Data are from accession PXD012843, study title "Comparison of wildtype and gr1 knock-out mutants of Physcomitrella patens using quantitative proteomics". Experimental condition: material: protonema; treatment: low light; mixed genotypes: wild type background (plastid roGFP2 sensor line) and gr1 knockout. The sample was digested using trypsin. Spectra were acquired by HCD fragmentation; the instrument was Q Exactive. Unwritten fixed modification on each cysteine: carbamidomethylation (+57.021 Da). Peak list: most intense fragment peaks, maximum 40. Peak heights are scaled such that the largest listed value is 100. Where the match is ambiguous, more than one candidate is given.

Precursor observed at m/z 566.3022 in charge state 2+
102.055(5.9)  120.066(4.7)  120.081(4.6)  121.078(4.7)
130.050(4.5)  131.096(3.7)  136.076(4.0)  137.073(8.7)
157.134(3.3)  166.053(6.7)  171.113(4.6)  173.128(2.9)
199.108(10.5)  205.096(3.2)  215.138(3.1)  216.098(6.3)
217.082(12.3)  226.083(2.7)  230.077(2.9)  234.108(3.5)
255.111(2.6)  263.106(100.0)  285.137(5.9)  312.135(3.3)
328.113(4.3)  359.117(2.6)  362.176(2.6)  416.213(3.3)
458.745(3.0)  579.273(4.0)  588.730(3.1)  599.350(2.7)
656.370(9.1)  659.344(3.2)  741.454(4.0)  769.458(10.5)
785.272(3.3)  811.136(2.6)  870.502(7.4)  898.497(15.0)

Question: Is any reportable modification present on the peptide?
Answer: No.

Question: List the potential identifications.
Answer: {"RLESIGLENT": 0.99}

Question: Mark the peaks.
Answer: 102.055 is y1-H2O, 120.066 is y1, 216.098 is y2-H2O, 217.082 is y2-NH3, 234.108 is y2, 599.350 is b5, 656.370 is b6, 769.458 is b7, 870.502 is a8, 898.497 is b8

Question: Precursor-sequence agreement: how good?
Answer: Since the calculated m/z is 566.3039, the error works out to -2.9 ppm.